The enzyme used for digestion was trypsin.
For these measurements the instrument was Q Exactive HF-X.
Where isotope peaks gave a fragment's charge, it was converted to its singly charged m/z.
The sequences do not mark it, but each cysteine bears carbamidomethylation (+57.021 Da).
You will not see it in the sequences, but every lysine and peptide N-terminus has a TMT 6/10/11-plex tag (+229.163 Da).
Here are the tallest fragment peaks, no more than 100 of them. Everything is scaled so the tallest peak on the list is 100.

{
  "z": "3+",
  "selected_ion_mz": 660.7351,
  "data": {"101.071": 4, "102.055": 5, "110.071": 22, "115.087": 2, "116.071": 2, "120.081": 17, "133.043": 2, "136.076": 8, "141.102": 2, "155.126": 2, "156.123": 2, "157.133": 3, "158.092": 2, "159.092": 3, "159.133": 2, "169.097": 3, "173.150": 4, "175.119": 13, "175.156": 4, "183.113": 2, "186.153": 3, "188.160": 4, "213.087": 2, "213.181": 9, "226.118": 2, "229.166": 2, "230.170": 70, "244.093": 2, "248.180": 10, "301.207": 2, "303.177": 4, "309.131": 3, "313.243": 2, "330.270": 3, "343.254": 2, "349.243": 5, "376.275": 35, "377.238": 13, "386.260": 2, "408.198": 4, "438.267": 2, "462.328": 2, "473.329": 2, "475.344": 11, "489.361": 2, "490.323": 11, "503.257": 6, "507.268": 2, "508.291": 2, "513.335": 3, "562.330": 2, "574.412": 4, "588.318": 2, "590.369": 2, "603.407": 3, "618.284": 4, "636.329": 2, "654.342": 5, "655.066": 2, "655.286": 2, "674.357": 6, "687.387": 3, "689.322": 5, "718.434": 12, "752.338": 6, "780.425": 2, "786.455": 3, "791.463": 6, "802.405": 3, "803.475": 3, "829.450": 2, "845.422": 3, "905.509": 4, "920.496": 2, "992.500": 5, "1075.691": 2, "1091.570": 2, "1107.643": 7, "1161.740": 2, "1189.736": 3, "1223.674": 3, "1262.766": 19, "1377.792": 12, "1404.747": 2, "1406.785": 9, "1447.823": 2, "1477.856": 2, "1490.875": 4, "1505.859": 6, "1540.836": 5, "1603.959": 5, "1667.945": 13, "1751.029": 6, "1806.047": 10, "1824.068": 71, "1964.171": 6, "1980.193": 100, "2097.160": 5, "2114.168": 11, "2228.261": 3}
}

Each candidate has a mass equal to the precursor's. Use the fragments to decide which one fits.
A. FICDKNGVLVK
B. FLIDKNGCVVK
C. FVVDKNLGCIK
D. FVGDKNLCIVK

Option: B; peptide: FLIDKNGCVVK. b and y ions that find a matching peak: 7 for A, 17 for B, 4 for C and 5 for D.

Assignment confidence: 99%
Fragment matches:
imm F 120.081
imm C(cam) 133.043
tag ion 230.170
a1 349.243
y1 376.275
b1 377.238
a2 462.328
y2 475.344
b2 490.323
y3 574.412
b3 603.407
parent-NH3^3+ 655.066
b4 718.434
y5 791.463
y6 905.509
b5 1075.691
a6 1161.740
b6 1189.736
y7 1262.766
y8 1377.792
b8 1406.785
a9 1477.856
y9 1490.875
b9 1505.859
y10 1603.959
parent 1980.193